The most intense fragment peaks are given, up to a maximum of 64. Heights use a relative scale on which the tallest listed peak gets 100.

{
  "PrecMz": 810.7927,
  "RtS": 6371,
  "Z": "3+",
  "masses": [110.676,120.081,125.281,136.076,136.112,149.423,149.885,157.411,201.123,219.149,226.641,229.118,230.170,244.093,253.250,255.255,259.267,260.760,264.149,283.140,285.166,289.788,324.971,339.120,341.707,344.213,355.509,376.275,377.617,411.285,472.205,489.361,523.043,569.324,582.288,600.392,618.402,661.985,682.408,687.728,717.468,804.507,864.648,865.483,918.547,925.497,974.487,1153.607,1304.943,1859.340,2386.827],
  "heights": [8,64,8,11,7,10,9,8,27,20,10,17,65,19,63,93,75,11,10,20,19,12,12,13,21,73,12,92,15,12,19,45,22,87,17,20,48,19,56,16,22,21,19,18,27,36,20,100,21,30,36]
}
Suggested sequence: (+229.16)-NPQLQDLDIFVNSVEIK(+229.16) [firm, 99%]
Elemental formula: C104[13C]8H182N24[15N]2O33 | Matched intensity: 56% | Cleavages seen: 11 of 16 | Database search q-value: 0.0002 | Stretches of unproven order: P2-Q3, Q5-D6, L7-D8, I9-V11
Peaks accounted for: immonium F = 120.081, internal-DL-CO = 201.123, internal-DL = 229.118, intact tag = 230.170, internal-QD = 244.093, b1 = 344.213, y1 = 376.275, internal-QDLD = 472.205, y2 = 489.361, b3 = 569.324, internal-PQLQD = 582.288, y3-H2O = 600.392, y3 = 618.402, b4 = 682.408, y4 = 717.468, y5 = 804.507, y6 = 918.547, b6 = 925.497, b8 = 1153.607

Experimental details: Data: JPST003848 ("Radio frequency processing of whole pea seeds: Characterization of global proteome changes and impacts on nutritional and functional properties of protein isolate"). Organism: Lathyrus oleraceus subsp. oleraceus. Experimental condition: material: seed protein isolate. Cleavage enzyme: trypsin. The peptides were measured on Q Exactive.